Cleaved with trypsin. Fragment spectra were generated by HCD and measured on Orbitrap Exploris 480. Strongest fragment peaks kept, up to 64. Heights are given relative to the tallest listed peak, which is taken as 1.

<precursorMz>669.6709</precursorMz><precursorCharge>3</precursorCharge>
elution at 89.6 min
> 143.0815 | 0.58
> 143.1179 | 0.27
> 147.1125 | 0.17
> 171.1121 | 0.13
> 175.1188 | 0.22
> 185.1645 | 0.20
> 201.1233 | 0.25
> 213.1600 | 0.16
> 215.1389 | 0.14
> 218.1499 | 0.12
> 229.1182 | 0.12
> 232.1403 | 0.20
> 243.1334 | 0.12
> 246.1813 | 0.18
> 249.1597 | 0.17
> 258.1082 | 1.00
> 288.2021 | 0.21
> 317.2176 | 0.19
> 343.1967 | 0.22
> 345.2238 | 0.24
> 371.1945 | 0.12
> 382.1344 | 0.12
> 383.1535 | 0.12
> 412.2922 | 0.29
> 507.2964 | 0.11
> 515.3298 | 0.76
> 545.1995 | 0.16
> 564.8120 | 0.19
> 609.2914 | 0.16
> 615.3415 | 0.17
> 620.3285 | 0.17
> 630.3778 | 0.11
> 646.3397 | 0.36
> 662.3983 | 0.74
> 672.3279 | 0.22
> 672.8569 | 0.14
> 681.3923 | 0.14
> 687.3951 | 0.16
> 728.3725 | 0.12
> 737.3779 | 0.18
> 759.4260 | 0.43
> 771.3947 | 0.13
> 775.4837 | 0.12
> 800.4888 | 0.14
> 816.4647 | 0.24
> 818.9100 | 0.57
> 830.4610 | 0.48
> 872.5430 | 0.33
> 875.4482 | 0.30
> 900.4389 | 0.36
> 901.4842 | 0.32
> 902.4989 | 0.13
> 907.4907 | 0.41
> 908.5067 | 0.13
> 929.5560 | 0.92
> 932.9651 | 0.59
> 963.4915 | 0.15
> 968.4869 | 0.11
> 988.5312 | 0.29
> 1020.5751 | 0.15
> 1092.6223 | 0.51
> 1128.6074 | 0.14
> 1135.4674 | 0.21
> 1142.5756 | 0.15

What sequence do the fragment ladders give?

The precursor m/z of 669.6709 at charge 3+ translates to a neutral mass of 2005.991 Da.

The y series is read from the C-terminus and starts from water plus a proton (19.018):
y1 175.1188: +156.1010 = R
y2 232.1403: +57.0215 = G
y3 345.2238: +113.0835 = L/I
y5 515.3298: +170.1060 = possibly A + V, or G + L/I (order not shown)
y6 662.3983: +147.0685 = F
y7 775.4837: +113.0854 = L/I
y8 872.5430: +97.0593 = P
y9 929.5560: +57.0130 = G
y10 1092.6223: +163.0663 = Y
Intact peptide (MH+) less the final y ion: 914.38 = residues not identified by this step

b ladder, starting at 1.007 for a proton, read from the N-terminus:
b2 143.0815: +142.0742 = maybe A + A
b3 258.1082: +115.0267 = D
b4 371.1945: +113.0863 = L/I
b 1135.4674: +764.2729 = residues not identified by this step

Given the precursor mass, the b ion at 371.1945 and the y ion at 1092.6223 break bonds that are 544.19 apart: residues not identified by this step

That gives <gap 142.0742>DL<gap 544.19>YGPLF<gap 170.1060>LGR; these steps do not settle the rest. I and L are not distinguished.

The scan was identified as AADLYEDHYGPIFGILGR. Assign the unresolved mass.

AA accounts for the 142.0742 gap (calc. 142.074).
YEDH accounts for the 544.19 gap (calc. 544.192).
GI accounts for the 170.1060 gap (calc. 170.106).
Calculated mass 2005.990 Da; observed 2005.991 Da.

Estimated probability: 99%
Assigned peaks:
175.1188: y1
232.1403: y2
345.2238: y3
515.3298: y5
662.3983: y6
775.4837: y7
872.5430: y8
929.5560: y9
1092.6223: y10
615.3415: y11(2+)
672.8569: y12(2+)
737.3779: y13(2+)
818.9100: y14(2+)
875.4482: y15(2+)
932.9651: y16(2+)
968.4869: y17(2+)
143.0815: b2
258.1082: b3
371.1945: b4
1135.4674: b10
728.3725: y13-H2O(2+)
343.1967: a4
143.1179: GI-CO internal
171.1121: GI internal
201.1233: DL-CO internal
229.1182: DL internal
382.1344: EDH internal
545.1995: YEDH internal
Likely interfering peptide: KLGLPDGPELSAAIDDVVAK (3+, m/z 670.04): y1 147.1125, y2 218.1499, y3 317.2176, b4 412.2922, y6 646.3397, b7 681.3923, y7 759.4260, y8 830.4610, b9 907.4907, y10 988.5312, b10 1020.5751